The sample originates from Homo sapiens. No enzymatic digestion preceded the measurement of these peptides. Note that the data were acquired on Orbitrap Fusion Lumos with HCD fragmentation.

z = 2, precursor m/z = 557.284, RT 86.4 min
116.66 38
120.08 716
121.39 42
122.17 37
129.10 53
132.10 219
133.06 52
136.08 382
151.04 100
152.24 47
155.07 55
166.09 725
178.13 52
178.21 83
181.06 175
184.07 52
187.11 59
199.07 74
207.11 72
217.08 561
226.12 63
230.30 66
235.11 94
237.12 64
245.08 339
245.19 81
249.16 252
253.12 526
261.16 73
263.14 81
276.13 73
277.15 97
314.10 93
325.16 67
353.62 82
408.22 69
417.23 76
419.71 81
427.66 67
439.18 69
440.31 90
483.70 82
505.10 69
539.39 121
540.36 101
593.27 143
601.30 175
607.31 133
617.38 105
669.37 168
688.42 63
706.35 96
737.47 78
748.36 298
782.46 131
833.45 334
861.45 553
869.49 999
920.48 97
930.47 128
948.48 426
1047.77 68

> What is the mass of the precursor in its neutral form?
1112.553 Da [(m/z − 1.00728) × 2].

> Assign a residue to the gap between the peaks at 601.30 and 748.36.
Measured gap 147.06 versus residue mass 147.07: a match to phenylalanine (F).

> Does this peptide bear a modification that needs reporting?
Negative.

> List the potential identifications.
1. DESLRFLSF | 99%

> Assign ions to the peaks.
imm F 120.08 | y(1) 166.09 | a(2) 217.08 | y(2)-H2O 235.11 | b(2) 245.08 | y(2) 253.12 | int FL 261.16 | b(3)-H2O 314.10 | b(5) 601.30 | y(5) 669.37 | b(6) 748.36 | y(6) 782.46 | a(7) 833.45 | b(7) 861.45 | y(7) 869.49 | a(8) 920.48 | b(8)-H2O 930.47 | b(8) 948.48

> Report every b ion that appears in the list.
b2, b5, b6, b7 and b8.

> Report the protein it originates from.
Gamma-tubulin complex component 3 (TUBGCP3, Q96CW5), residues 870 to 878.

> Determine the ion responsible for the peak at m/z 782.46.
Ion y(6) is the peak at m/z 782.46: the last 6 residues (LRFLSF), charge 1+.

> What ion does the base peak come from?
m/z 869.49: y(7), the last 7 residues (SLRFLSF), charge 1+.